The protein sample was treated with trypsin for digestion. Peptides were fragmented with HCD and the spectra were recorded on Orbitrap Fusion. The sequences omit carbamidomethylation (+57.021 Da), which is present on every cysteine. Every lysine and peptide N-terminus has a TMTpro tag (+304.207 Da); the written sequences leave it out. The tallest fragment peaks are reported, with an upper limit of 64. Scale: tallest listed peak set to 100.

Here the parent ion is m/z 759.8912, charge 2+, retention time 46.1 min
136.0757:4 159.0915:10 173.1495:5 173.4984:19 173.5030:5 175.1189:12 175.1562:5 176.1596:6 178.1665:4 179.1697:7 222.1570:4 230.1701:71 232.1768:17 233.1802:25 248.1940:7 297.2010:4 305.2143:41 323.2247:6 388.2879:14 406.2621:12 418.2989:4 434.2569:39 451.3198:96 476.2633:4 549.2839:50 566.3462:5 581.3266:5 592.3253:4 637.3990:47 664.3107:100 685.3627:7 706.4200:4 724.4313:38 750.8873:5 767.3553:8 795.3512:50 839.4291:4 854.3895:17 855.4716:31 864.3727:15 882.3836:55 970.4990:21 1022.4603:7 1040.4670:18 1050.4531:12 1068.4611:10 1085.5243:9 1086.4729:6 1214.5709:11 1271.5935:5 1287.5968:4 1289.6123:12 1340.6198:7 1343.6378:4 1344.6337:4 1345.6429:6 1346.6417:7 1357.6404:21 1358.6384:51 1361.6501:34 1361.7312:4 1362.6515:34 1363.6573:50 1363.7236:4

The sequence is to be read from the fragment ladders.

The precursor ion (m/z 759.8912, charge 2+) has a neutral mass of 1517.768 Da.

Reading the y ions from the C-terminus, with water plus a proton (19.018) as the start:
y1 451.3198: +432.3020 = K(+304.21)
y2 637.3990: +186.0792 = W
y3 724.4313: +87.0323 = S
y4 855.4716: +131.0403 = M
y5 970.4990: +115.0274 = D
y6 1085.5243: +115.0253 = D
How far from the last y ion to MH+? 433.25 = E with the terminal +304.21

b fragments, read from the N-terminus, starting with one proton (1.007):
b1 434.2569: +433.2496 = E with the terminal +304.21
b2 549.2839: +115.0270 = D
b3 664.3107: +115.0268 = D
b4 795.3512: +131.0405 = M
b5 882.3836: +87.0324 = S
b6 1068.4611: +186.0775 = W
Step from the final b ion to the whole peptide (MH+ - H2O): 432.30 = K(+304.21)

Sequence matched: EDDMSWK (theoretical mass 1517.768 Da).

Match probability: 99%
Ion assignments:
664.3107 b3
451.3198 y1
882.3836 b5
549.2839 b2
795.3512 b4
637.3990 y2
305.2143 whole tag
434.2569 b1
724.4313 y3
855.4716 y4
970.4990 y5
1040.4670 a6
854.3895 a5
864.3727 b5-18
1050.4531 b6-18
406.2621 a1
1068.4611 b6
159.0915 imm(W)
1085.5243 y6
767.3553 a4
750.8873 prec-18^2+
706.4200 y3-18